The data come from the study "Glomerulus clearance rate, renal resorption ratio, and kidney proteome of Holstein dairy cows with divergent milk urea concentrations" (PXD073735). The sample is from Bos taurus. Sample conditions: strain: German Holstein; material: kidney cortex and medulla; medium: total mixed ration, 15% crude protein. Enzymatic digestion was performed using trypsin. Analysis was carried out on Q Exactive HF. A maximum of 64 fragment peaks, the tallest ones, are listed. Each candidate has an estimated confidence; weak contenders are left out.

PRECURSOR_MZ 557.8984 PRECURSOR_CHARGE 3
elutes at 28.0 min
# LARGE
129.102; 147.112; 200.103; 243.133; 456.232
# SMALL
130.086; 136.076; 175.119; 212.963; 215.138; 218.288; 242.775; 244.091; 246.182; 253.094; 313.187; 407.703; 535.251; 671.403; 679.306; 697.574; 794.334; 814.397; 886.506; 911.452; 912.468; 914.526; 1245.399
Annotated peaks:
147.112 y1 +K
246.182 y2 +V
535.251 y4 +C(pam)D
679.306 y6 +GS
794.334 y7 +D
243.133 b2 +IE
129.102 y1-H2O
130.086 y1-NH3
215.138 a2
136.076 imm. Y
Leading candidate: IEYDDQNDGSC(pam)DVK (prob. 90%)
Mods: propionamide on C11
Elemental formula: C67H102N18O30S
Explained intensity: 38%
Cleavages seen: 6 of 13
Protein: Filamin B (FLNB, E1BKX7)
Location: 594-607
Species: Bos taurus
Measured neutral mass: 1670.673 Da
Stretches of unproven order: I1-E2, Y3-N7, G9-S10, C11-D12